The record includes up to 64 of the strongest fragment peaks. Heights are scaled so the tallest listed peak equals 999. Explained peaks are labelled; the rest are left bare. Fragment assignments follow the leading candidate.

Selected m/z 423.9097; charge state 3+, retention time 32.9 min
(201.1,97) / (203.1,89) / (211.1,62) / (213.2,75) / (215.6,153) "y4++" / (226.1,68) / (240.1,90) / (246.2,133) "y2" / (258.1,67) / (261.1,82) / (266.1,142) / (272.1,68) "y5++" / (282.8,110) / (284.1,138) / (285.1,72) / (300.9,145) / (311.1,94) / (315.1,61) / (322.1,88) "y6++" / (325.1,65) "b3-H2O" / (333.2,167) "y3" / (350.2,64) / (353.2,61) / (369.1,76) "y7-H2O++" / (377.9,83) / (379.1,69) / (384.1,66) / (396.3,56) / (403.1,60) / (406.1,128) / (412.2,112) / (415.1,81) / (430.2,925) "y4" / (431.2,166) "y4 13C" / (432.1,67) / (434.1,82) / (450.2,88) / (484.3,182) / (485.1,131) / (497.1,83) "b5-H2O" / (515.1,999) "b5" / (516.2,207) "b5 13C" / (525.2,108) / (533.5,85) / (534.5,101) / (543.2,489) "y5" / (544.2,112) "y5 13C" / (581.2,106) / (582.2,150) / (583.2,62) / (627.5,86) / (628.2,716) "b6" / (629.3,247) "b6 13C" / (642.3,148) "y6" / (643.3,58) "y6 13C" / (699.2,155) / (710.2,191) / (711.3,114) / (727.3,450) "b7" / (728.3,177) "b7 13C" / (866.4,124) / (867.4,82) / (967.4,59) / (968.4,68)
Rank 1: ERGGDIVLPSVK, probability 99%
PTMs: none
Elemental formula: C55H96N16O18
Calculated monoisotopic mass: 1268.7089 Da
Precursor mass error: -1.2 ppm
Stretches of unproven order: E1-D5, V11-K12

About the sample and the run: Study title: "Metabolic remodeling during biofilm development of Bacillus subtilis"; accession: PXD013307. Sample from Bacillus subtilis subsp. subtilis NCIB 3610 = ATCC 6051 = DSM 10. Experimental condition: strain: NCIB 3610; material: pellicle biofilm cells; time: 28 h. Protease: trypsin. MS/MS fragmentation: HCD. Fragment m/z values are accurate only to about 0.5.